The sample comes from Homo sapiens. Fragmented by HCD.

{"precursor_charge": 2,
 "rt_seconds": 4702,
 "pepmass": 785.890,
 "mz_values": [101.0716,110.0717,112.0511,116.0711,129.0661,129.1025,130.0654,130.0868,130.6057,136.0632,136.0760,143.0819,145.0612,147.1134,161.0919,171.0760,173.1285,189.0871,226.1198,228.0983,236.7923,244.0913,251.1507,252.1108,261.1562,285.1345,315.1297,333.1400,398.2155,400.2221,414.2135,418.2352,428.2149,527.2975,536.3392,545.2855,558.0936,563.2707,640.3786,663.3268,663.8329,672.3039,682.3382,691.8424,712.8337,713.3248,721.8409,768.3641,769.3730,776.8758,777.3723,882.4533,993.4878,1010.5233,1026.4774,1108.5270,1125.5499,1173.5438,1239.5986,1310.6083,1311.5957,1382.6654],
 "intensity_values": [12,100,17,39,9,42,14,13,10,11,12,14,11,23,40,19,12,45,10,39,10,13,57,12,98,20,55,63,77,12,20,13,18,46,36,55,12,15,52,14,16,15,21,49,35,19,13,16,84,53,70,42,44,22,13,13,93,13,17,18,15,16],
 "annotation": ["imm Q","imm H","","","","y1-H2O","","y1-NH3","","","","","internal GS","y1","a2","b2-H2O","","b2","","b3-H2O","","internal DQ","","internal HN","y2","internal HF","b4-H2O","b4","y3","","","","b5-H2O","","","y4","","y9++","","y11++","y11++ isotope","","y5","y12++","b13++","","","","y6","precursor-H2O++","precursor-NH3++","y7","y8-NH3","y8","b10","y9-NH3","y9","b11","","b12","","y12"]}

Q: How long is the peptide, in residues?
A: The peptide has 14 residues.

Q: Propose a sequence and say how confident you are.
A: STGSIDQLSHFHNK (0.90)

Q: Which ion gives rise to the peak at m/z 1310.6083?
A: m/z 1310.6083 corresponds to b12, i.e. the first 12 residues (STGSIDQLSHFH), charge 1+.

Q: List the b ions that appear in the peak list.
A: b2, b4, b10, b11, b12 and b13.

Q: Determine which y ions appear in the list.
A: y1, y2, y3, y4, y5, y6, y7, y8, y9, y11 and y12.

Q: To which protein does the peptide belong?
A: Protein Shroom3 (SHROOM3, Q8TF72), residues 242 to 255.